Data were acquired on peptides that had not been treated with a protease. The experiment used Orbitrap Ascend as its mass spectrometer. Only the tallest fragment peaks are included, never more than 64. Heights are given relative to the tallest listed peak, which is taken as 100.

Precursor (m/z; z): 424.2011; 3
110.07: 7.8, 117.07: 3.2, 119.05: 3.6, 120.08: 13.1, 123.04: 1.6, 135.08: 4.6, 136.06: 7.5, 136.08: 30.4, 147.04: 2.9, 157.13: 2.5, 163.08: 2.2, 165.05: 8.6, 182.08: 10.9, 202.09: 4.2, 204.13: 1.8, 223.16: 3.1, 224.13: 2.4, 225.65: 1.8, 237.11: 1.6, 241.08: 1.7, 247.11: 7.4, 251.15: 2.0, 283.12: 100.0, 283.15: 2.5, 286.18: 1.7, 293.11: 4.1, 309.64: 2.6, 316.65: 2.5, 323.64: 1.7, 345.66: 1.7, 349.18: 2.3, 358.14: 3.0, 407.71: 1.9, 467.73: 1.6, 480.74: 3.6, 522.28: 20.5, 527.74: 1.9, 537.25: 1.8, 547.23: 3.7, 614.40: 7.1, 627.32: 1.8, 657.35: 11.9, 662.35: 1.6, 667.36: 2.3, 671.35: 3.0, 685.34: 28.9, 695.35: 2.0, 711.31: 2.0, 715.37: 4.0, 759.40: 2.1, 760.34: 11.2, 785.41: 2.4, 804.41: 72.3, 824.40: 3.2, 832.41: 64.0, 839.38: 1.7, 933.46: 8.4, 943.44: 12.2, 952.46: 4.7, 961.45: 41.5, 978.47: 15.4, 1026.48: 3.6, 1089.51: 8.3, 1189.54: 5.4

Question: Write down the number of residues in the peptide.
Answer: 9 residues.

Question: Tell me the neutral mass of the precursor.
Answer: 1269.581 Da, which is the difference m/z − 1.00728 multiplied by 3.

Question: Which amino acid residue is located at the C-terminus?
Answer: Tyrosine (Y).

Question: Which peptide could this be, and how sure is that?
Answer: HLRDYFEQY
Probability: 99%
Other contenders: n/a

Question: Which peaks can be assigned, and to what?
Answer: imm(H) = 110.07, imm(F) = 120.08, imm(Y) = 136.08, y1 = 182.08, b3++ = 204.13, a2 = 223.16, b2 = 251.15, y2-NH3 = 293.11, b6-H2O++ = 407.71, b4 = 522.28, a5 = 657.35, b5 = 685.34, a6 = 804.41, b6 = 832.41, a7 = 933.46, b7-H2O = 943.44, b7 = 961.45, b8 = 1089.51

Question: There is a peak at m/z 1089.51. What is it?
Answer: Assignment for m/z 1089.51: b8, i.e. the first 8 residues (HLRDYFEQ), charge 1+.

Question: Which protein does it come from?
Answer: Heterogeneous nuclear ribonucleoprotein A1 (HNRNPA1, P09651), residues 120 to 128 (shared; other genes: 2).

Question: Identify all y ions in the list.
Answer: y1.